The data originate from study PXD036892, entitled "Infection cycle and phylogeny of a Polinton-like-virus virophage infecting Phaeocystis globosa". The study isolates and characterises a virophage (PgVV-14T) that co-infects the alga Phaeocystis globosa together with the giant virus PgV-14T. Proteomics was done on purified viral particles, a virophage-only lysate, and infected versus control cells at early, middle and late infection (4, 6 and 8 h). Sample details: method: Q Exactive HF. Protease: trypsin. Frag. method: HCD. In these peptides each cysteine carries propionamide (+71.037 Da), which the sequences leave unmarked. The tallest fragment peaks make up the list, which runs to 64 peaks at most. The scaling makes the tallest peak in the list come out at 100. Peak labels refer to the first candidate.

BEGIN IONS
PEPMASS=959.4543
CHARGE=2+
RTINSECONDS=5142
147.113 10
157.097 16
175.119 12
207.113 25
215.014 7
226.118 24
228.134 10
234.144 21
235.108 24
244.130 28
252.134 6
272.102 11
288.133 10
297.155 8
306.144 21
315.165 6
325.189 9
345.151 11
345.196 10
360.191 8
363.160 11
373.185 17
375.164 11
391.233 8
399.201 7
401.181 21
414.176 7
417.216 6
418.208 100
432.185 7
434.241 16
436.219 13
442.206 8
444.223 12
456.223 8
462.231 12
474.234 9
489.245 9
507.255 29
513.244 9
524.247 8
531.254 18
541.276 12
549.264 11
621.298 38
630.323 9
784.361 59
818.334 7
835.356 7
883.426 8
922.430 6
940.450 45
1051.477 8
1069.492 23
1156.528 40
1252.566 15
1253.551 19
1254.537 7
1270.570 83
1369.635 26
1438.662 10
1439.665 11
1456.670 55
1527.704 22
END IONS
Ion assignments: none made
Candidate: unknown